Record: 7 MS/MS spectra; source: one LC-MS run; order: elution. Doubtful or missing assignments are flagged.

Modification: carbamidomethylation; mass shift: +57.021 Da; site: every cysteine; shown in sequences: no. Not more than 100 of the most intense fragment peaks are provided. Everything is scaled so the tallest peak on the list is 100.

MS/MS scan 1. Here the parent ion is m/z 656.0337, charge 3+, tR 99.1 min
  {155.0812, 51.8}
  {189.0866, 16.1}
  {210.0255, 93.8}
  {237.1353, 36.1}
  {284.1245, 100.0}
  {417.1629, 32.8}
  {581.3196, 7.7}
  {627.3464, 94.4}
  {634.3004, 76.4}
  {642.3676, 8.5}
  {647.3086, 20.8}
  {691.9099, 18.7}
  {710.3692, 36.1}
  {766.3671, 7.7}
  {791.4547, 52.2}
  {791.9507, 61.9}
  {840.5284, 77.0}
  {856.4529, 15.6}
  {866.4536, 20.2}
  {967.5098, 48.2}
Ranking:
1) GPEVAQVTDVQPIKQQVK picked at isotope +2 (very likely, 90%)
Protein: Regulator of flagellation (ycfJ, Q88PL3)
Stretches of unproven order: G1-P2, A5-Q6, T8-Q11, P12-K18
Peak labels:
155.0812,b2
284.1245,b3
642.3676,y11²⁺
691.9099,y12²⁺
791.4547,y14²⁺
791.9507,y14²⁺ iso1
840.5284,y7

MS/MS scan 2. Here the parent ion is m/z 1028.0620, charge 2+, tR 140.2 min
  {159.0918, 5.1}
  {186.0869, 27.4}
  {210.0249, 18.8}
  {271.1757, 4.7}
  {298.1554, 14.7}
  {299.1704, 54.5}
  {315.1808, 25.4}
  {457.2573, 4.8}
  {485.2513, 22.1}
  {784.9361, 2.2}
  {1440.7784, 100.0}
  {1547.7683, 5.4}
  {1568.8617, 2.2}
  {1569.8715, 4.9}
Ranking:
1) ANIWKPVLEQNVATQSVR picked at isotope +2 (long shot, 35%)
2) ANIWKPVLQQDVATQSVR picked at isotope +2 (long shot, 25%)
The fragments do not clearly separate these candidates.
Peak labels, assuming the first:
159.0918,immonium W
186.0869,b2
271.1757,a3
299.1704,b3
315.1808,WK internal
457.2573,a4
485.2513,b4
784.9361,y14²⁺
1440.7784,y13
1568.8617,y14
1569.8715,y14 iso1

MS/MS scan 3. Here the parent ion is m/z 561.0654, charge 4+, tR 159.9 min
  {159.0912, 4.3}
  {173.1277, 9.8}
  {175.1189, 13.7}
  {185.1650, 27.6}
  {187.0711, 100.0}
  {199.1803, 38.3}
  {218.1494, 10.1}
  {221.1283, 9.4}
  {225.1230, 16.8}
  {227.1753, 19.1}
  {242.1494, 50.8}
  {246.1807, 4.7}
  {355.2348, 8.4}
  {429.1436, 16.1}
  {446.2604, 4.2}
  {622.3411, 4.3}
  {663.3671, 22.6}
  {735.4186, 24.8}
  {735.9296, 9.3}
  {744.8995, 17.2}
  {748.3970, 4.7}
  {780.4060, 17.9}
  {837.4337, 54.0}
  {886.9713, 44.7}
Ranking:
1) LQLLVNAYAHRTDEALTLAK picked at isotope +1 (very likely, 90%)
Protein: Chromosome partitioning protein ParA (PP_0693, Q88Q05)
Stretches of unproven order: L1-Q2, A9-D13, E14-L18, A19-K20
Peak labels:
199.1803,LL-CO internal
218.1494,y2
225.1230,b2-NH3
227.1753,LL internal
242.1494,b2
355.2348,b3
663.3671,y12²⁺
744.8995,y13²⁺
748.3970,b13²⁺
780.4060,y14²⁺
837.4337,y15²⁺
886.9713,y16²⁺

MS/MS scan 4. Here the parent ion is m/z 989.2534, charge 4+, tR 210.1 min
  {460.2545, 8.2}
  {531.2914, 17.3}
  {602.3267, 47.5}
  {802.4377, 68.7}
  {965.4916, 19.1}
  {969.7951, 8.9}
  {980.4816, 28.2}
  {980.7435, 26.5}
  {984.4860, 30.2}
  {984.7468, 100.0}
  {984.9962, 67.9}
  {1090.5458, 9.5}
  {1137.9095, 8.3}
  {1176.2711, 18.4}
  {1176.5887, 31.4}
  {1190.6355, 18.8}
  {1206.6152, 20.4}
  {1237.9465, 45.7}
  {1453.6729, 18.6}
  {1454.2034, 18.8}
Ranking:
1) QLSVDAAIYQITKENVLTRDPNDSTNTYSIAAGEVR picked at isotope +1 (toss-up, 55%)
Peak labels:
460.2545,y4
531.2914,y5
602.3267,y6
802.4377,y8
965.4916,y9
984.4860,prec-H2O⁴⁺
984.7468,prec-NH3⁴⁺
984.9962,prec-NH3⁴⁺ iso1
1090.5458,y20²⁺
1237.9465,y34³⁺

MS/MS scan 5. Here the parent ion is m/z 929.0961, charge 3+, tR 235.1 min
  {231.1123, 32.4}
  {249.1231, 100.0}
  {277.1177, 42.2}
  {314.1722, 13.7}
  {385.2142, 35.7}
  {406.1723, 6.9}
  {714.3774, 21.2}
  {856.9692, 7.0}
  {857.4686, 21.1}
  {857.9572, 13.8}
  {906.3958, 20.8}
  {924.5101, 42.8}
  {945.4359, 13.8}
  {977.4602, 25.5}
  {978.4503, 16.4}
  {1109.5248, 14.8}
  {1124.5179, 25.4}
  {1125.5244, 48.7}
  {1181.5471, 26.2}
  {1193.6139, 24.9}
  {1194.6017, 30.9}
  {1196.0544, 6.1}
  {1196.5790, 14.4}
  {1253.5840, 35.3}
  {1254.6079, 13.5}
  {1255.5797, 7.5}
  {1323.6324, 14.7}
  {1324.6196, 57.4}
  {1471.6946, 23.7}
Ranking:
1) EFFGSSQLSQFMDQNN[Deamidated]PLSEITHK (long shot, 35%)
2) EFFGSSQLSQFMDQN[Deamidated]NPLSEITHK (long shot, 25%)
3) EFFGSSQLSQ[Deamidated]FMDQNNPLSEITHK (long shot, 15%)
4) EFFGSSQLSQFMDQ[Deamidated]NNPLSEITHK (long shot, 15%)
The site of the modification is ambiguous.
Protein: DNA-directed RNA polymerase subunit beta (rpoB, Q88QP2)
Peak labels, assuming the first:
249.1231,a2
277.1177,b2
314.1722,y5²⁺
385.2142,y3
406.1723,b3-H2O
714.3774,y6
924.5101,y8
945.4359,y16²⁺
1109.5248,y19²⁺
1181.5471,y21²⁺

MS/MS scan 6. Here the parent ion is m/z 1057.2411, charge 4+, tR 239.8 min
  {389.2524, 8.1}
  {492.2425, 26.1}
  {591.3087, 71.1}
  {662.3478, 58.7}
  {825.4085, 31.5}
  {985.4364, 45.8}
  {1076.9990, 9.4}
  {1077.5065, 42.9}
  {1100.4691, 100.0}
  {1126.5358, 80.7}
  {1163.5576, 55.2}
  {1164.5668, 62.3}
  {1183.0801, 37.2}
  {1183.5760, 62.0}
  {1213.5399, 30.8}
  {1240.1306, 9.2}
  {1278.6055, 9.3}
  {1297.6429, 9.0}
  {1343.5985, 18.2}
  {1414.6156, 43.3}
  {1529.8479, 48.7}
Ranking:
1) NGCILHYQQNDAPLKDGDLVLIDAGCEIDCYASDITR picked at isotope +3 (very likely, 90%)
Protein: Xaa-Pro aminopeptidase (pepP, Q88CI1)
Stretches of unproven order: N1-D11, P13-L19, I22-E27, S33-D34, I35-R37
Peak labels:
389.2524,y3
591.3087,y5
662.3478,y6
825.4085,y7
985.4364,y8
1076.9990,b19²⁺
1077.5065,b19²⁺ iso1
1100.4691,y9
1126.5358,b20²⁺
1183.0801,b21²⁺
1183.5760,b21²⁺ iso1
1213.5399,y10
1343.5985,b11
1414.6156,b12

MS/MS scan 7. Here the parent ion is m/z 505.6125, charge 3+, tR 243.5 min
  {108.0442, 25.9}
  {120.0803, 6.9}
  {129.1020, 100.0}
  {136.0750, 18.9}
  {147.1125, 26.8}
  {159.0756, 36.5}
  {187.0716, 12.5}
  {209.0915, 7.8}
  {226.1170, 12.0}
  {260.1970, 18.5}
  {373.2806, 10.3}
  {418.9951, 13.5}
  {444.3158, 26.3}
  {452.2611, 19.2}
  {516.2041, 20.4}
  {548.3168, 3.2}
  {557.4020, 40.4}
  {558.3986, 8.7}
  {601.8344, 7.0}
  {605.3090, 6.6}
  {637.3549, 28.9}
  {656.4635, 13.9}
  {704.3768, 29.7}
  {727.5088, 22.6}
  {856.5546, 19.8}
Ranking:
1) DASNQAAEAVLALLK picked at isotope +1 (near certain, 99%)
Protein: Lipid-A-disaccharide synthase (lpxB, Q88MG7)
Stretches of unproven order: D1-A2, S3-Q5
Peak labels:
129.1020,y1-H2O
147.1125,y1
159.0756,a2
187.0716,b2
260.1970,y2
373.2806,y3
444.3158,y4
516.2041,b5
557.4020,y5
656.4635,y6
727.5088,y7
856.5546,y8

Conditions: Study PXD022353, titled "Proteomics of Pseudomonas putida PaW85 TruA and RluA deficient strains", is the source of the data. The sample is from Pseudomonas putida KT2440. Cells grown in M9 glucose + casamino acids to mid-log (OD580 ~1.0); whole-cell proteome trypsin digested; label-free LC-MS/MS on Agilent 1200 nanoLC with LTQ Orbitrap XL; MaxQuant/Perseus quantification. Experimental condition: strain: PaW85 (KT2440 isogenic); material: whole cells; genotype: rluA deletion; medium: M9 glucose + casamino acids; time: mid-log phase. The sample was digested using trypsin. Data were collected on LTQ Orbitrap XL.